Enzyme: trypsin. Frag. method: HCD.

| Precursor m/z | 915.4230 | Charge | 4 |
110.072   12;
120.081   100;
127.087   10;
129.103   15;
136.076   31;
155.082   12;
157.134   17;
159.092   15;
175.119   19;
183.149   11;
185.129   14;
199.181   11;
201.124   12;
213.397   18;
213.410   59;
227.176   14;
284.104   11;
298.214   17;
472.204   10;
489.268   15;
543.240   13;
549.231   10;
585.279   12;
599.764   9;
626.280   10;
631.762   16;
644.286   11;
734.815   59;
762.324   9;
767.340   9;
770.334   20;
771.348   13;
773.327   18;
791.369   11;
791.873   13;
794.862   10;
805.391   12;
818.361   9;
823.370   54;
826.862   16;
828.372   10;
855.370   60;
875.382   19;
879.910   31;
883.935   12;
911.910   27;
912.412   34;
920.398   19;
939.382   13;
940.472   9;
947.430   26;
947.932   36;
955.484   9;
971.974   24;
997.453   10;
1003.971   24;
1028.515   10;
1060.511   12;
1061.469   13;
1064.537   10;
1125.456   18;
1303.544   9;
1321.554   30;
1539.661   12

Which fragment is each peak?
| m/z | ion |
|---|---|
| 175.12 | y1 +R |
| 939.38 | y7 |
| 1125.46 | y8 +W |
| 631.76 | y9^2 +H |
| 826.86 | y13^2 |
| 855.37 | y14^2 +G |
| 911.91 | y15^2 +L |
| 947.43 | y16^2 +A |
| 1003.97 | y17^2 +L |
| 1060.51 | y18^2 +I |
| 155.08 | b2 +GP |
| 472.20 | b5 +STE |
| 543.24 | b6 +A |
| 644.29 | b7 +T |
| 773.33 | b8 +E |
| 920.40 | b9 +F |
| 1321.55 | b13 |
| 1539.66 | b15 +FA |
| 818.36 | y6-CH4SO |
| 875.38 | y7-CH4SO |
| 599.76 | y9-CH4SO^2 |
| 794.86 | y13-CH4SO^2 |
| 823.37 | y14-CH4SO^2 |
| 879.91 | y15-CH4SO^2 |
| 971.97 | y17-CH4SO^2 |
| 1028.52 | y18-CH4SO^2 |
| 626.28 | b7-H2O |
| 1303.54 | b13-H2O |
| 127.09 | a2 |
| 157.13 | int AI-CO |
| 185.13 | int AI |
| 199.18 | int IL-CO |
| 227.18 | int IL |
| 298.21 | int AIL |
| 110.07 | immonium H |
| 120.08 | immonium F |
| 136.08 | immonium Y |
| 159.09 | immonium W |
| 912.41 | y15^2+i |
| 947.93 | y16^2+i |

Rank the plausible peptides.
- GPSTEATEFTEGNFAILALGGGYLHWGHFEM(ox)M(ox)R | 0.95
- PGSTEATEFTEGNFAILALGGGYLHWGHFEM(ox)M(ox)R | 0.05